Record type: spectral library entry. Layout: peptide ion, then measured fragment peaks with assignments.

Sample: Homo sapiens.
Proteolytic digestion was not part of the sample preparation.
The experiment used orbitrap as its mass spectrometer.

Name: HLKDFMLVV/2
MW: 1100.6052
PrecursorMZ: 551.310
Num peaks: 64
110.0713 53 imm H
118.0864 12 y1
120.0808 55 imm F
129.1023 16
136.0757 20
138.0663 5
159.0917 4
166.0864 11
173.1286 4
178.1339 4
182.0813 5
184.0734 6
185.1648 13
203.0806 6
213.1599 5
217.1371 13
217.1548 26 y2
223.1554 33 a2
223.1809 7
227.0290 12
245.1313 4
251.1211 5
251.1506 36 b2
263.1030 7
307.1769 7
323.1906 10
334.2003 5
340.1822 5
341.2077 5
348.1972 6
386.6940 5 b6 2+
396.7237 12
399.7205 6
406.7273 5
410.2598 10
413.7176 7
420.7252 8
456.2628 5
476.2611 5 b4-H2O
494.2722 12 b4
559.3244 8
607.3584 4
613.3420 10 a5
626.3795 5
635.3205 16
641.3406 16 b5
696.3827 86
709.4021 24
712.4144 7
724.3771 50
726.4282 14
744.3843 28 a6
750.4283 16
754.3721 5 b6-H2O
754.4249 11
764.4446 32
772.3807 49 b6
795.4507 39
809.4641 100
826.4280 6
857.4712 69 a7
867.4544 8 b7-H2O
871.4498 7
885.4650 41 b7
Confidence: secure